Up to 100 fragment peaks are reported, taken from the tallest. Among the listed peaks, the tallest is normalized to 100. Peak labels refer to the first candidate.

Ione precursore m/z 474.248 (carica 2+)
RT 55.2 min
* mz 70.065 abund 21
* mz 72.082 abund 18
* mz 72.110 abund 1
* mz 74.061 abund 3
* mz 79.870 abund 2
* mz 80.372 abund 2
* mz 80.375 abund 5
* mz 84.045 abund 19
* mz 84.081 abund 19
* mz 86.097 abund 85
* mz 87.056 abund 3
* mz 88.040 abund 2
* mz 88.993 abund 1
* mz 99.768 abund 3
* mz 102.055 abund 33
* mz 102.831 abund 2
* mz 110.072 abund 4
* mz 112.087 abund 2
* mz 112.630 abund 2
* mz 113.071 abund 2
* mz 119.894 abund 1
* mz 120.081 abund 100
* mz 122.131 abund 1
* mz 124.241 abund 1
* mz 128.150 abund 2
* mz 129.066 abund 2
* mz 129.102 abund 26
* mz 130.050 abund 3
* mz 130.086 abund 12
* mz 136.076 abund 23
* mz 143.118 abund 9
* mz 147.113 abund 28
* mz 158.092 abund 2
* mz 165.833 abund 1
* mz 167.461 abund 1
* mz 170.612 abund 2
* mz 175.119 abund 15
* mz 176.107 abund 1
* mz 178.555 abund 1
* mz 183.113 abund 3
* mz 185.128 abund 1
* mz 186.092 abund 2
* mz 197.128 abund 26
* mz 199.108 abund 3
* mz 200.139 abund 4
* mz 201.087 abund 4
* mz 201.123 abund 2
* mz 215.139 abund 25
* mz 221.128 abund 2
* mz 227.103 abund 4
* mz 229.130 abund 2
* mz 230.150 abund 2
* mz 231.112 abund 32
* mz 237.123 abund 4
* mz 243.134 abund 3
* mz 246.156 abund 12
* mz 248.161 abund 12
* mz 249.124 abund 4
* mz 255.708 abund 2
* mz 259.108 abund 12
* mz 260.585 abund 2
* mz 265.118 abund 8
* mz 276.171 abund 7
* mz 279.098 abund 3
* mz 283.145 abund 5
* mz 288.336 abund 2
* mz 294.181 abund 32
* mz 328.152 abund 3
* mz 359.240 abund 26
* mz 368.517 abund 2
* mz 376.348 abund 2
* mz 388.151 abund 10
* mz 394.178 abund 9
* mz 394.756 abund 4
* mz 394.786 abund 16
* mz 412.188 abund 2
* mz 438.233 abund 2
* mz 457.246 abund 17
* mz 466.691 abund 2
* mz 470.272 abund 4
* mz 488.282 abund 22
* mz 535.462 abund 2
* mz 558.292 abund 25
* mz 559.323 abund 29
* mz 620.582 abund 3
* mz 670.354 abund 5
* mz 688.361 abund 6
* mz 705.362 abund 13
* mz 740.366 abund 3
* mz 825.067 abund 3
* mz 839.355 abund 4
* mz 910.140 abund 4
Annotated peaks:
147.113  y1
294.181  y2
457.246  y3
558.292  y4
705.362  y5
243.134  b2
129.102  y1-18
130.086  y1-17
276.171  y2-18
102.055  a1
215.139  a2
221.128  int. FT-28
231.112  int. FT-18
237.123  int. TY-28
249.124  int. FT
265.118  int. TY
394.178  int. FTY-18
412.188  int. FTY
74.061  Imm-T
84.045  Imm-E-18
84.081  Imm-K-17
86.097  Imm-L/I
120.081  Imm-F
136.076  Imm-Y
Shortlist: {"ELFTYFK": "99%"}
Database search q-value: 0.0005
Source protein: Putative atlastin (G4VPP5)
Protein's organism: Schistosoma mansoni
Residues whose order the peaks leave open: E1-L2

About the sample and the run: Species: Schistosoma mansoni. Conditions of this sample: material: esophageal fragment; time: adult, 45 days after mouse infection. Proteolysis was carried out with trypsin.